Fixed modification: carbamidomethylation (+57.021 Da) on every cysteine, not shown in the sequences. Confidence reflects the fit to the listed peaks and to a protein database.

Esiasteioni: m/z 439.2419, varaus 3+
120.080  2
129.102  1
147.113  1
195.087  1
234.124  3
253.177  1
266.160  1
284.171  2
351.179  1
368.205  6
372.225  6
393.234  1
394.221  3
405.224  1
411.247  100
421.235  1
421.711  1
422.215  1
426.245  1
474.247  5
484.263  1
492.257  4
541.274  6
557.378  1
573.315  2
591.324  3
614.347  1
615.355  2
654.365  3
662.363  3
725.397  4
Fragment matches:
147.113,y1 +K
284.171,y2 +H
426.245,y4 +AA
541.274,y5 +D
725.397,y7 +AI
195.087,b2 +HG
405.224,b4 +PI
492.257,b5 +S
591.324,b6 +V
662.363,b7 +A
129.102,y1-H2O
266.160,y2-H2O
474.247,b5-H2O
573.315,b6-H2O
Ranked matches:
  HGPISVAIDAAHK: near certain
Monoisotopic mass: 1314.7044 Da | Explained intensity: 21% | Neutral mass: 1314.704 Da | Order not shown by the fragments: H1-G2, P3-I4

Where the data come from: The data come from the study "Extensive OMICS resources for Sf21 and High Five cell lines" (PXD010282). Species in the dataset: Spodoptera frugiperda and Trichoplusia ni. Experimental condition: strain: High Five; material: cells; extract: tryptic peptides, high pH reversed-phase prefractionated; method: MaxQuant Andromeda peak list, HCD FTMS. Enzyme used for proteolysis: trypsin. Charge deconvolution was applied to those fragments whose charge was readable.